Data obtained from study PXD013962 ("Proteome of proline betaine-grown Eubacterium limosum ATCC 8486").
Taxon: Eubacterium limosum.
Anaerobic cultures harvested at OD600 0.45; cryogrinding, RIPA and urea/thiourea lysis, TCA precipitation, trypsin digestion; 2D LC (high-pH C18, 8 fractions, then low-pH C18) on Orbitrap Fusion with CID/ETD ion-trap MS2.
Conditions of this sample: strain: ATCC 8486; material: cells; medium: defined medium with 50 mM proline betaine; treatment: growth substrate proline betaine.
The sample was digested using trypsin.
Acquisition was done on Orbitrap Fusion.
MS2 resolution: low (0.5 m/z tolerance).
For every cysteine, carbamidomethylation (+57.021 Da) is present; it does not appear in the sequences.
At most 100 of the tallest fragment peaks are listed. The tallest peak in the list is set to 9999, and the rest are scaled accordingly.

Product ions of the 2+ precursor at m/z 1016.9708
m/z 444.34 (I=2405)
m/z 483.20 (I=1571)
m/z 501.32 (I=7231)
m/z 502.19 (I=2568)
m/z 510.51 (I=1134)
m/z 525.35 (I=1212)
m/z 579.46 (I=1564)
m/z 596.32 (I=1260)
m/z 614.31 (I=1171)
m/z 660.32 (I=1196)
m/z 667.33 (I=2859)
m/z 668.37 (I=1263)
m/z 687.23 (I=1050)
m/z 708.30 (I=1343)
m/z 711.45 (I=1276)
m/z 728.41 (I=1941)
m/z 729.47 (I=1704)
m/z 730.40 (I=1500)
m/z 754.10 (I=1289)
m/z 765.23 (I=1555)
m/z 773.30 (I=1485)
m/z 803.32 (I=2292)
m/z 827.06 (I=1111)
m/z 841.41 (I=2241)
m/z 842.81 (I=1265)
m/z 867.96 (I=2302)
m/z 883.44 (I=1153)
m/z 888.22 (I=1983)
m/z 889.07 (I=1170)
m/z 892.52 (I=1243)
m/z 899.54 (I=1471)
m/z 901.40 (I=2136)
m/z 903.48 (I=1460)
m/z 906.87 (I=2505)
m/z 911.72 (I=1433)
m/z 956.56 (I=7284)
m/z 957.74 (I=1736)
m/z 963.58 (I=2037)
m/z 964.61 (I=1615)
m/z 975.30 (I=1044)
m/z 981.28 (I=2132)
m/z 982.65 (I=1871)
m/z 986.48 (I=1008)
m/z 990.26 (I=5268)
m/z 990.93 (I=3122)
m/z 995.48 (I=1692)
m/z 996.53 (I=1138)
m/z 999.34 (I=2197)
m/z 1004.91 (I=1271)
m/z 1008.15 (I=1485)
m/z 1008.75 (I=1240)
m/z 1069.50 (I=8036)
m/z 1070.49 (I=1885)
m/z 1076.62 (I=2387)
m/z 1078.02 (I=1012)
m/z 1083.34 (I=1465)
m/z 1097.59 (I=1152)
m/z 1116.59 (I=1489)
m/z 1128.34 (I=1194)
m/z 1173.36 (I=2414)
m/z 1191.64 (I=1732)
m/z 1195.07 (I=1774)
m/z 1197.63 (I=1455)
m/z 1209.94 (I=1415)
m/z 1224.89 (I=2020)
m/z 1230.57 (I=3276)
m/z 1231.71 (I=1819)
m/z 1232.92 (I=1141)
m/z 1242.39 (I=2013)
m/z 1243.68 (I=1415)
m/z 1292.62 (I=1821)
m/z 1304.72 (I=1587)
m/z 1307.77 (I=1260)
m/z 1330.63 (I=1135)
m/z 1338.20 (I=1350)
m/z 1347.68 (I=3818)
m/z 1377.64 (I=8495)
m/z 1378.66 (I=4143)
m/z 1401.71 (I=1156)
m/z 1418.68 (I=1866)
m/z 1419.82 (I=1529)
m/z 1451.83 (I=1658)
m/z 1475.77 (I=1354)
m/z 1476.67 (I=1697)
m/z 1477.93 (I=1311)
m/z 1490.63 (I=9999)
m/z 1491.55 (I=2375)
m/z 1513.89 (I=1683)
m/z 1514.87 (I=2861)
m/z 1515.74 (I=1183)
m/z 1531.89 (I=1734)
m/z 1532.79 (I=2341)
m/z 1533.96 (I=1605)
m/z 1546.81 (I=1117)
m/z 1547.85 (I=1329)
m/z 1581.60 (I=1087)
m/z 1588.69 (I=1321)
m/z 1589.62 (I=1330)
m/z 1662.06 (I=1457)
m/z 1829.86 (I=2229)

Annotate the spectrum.
579.46 = y_5, 708.30 = y_6 +E, 986.48 = y_8 +DY, 1230.57 = y_10 +DE, 1377.64 = y_11 +F, 1490.63 = y_12 +I, 444.34 = b_4, 1829.86 = b_15, 525.35 = b_5-H2O, 1008.15 = precursor-H2O²⁺, 1231.71 = y_10 13C, 1378.66 = y_11 13C, 1491.55 = y_12 13C

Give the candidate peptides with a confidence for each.
  LDTNVIFDEDYEFEVGK | 99%

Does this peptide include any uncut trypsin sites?
No missed cleavages.

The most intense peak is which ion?
m/z: 1490.63 | Ion: y_12 | Description: the last 12 residues (IFDEDYEFEVGK), charge 1+

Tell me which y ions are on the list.
y5, y6, y8, y10, y11 and y12.

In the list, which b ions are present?
b4 and b15.